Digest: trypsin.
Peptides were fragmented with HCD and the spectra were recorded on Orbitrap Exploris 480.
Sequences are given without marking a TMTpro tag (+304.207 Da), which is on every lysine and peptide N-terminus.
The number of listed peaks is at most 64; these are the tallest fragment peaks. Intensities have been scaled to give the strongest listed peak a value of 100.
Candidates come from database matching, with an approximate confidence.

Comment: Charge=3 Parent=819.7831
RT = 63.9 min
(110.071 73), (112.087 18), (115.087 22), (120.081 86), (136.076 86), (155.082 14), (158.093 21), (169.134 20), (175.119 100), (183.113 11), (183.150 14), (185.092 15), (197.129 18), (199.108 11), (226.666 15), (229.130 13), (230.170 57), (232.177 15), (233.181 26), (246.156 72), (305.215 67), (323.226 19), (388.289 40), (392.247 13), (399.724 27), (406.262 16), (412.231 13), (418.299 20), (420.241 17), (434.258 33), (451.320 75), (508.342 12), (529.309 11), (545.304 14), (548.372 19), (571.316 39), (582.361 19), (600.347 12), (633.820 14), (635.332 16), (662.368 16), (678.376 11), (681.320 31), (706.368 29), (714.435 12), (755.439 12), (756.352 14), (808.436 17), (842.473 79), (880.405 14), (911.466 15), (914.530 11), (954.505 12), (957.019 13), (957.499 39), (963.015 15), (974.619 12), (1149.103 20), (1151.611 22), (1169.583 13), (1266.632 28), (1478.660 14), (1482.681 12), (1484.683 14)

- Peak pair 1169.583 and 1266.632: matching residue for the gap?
  The gap comes to 97.049. The residue that fits is proline (P), residue mass 97.053.

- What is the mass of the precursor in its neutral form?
  The calculation (m/z − 1.00728) × 3 returns 2456.327 Da.

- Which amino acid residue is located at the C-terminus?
  Residue: arginine (R).

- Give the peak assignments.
  112.087 is imm. R-NH3, 120.081 is imm. F, 158.093 is y1-NH3, 175.119 is y1, 305.215 is tag ion, 418.299 is b1, 545.304 is y5, 633.820 is y12++, 662.368 is b3, 755.439 is y7, 808.436 is b11++, 842.473 is y8, 914.530 is b5-NH3, 954.505 is y17-NH3++, 957.019 is b14++, 957.499 is y9, 963.015 is y17++, 1169.583 is y11, 1266.632 is y12

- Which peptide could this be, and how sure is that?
  IDELRLFPPDDSPLPVSSR
ID confidence: 99%

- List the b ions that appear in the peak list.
  b1, b3, b11 and b14.

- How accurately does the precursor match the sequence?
  The expected m/z is 819.7818, making the error +1.6 ppm.